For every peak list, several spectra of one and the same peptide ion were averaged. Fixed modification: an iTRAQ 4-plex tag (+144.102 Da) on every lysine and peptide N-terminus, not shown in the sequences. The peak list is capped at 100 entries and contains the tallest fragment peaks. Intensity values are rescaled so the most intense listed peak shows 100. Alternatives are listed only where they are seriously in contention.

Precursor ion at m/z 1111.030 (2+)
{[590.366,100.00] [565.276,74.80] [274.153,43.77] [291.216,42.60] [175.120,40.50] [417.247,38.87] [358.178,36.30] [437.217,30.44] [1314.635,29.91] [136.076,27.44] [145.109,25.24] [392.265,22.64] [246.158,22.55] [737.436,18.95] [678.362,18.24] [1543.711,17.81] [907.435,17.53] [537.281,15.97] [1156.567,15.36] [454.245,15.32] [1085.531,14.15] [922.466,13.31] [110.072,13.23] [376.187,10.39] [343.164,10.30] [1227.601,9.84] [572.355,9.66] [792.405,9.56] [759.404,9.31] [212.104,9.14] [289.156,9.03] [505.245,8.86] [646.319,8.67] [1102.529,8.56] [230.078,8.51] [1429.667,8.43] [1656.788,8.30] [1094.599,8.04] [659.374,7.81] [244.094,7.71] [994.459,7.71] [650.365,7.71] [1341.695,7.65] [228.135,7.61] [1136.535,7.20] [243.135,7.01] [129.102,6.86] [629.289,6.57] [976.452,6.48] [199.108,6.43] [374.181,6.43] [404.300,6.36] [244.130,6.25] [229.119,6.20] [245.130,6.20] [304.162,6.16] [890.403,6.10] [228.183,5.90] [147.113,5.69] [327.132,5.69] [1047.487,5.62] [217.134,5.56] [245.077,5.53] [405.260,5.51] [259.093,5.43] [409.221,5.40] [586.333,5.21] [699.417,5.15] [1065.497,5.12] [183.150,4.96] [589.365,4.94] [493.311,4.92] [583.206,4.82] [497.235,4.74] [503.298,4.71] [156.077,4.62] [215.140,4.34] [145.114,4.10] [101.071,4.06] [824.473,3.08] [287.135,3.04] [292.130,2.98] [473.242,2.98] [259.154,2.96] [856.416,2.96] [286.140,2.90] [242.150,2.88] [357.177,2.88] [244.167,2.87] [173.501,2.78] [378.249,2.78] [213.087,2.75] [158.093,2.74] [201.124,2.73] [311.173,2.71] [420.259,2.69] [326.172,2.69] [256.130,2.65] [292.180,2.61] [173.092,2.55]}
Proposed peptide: EYQLNDSAAYYLNDLER
Probability: 99%
Chemical formula: C95[13C]3H145N24[15N]O34; Theoretical neutral mass: 2220.0457 Da; Matched intensity: 57%; Bonds covered: 15 of 16; Order taken from the database: N13-D14
Fragment matches: 101.071 -> Imm-Q, 136.076 -> Imm-Y, 145.109 -> cleaved tag, 158.093 -> y1-NH3, 175.120 -> y1, 201.124 -> internal-DL-CO, 215.140 -> internal-LE-CO, 228.135 -> internal-LN, 229.119 -> internal-DL, 230.078 -> internal-ND, 242.150 -> internal-QL, 243.135 -> internal-LE, 246.158 -> a1, 274.153 -> b1, 287.135 -> y2-NH3, 292.130 -> internal-YQ, 304.162 -> y2, 327.132 -> internal-YY, 343.164 -> internal-LND, 409.221 -> a2, 417.247 -> y3, 437.217 -> b2, 537.281 -> a3, 565.276 -> b3, 629.289 -> y5-NH3, 646.319 -> y5, 650.365 -> a4, 678.362 -> b4, 759.404 -> y6, 792.405 -> b5, 890.403 -> b6-NH3, 907.435 -> b6, 922.466 -> y7, 976.452 -> b7-H2O, 994.459 -> b7, 1047.487 -> b8-H2O, 1065.497 -> b8, 1085.531 -> y8, 1102.529 -> precursor-NH3²⁺, 1136.535 -> b9, 1156.567 -> y9, 1227.601 -> y10, 1314.635 -> y11, 1429.667 -> y12, 1543.711 -> y13, 1656.788 -> y14

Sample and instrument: Sample source (organism): Plasmodium falciparum. Precursors were fragmented using HCD.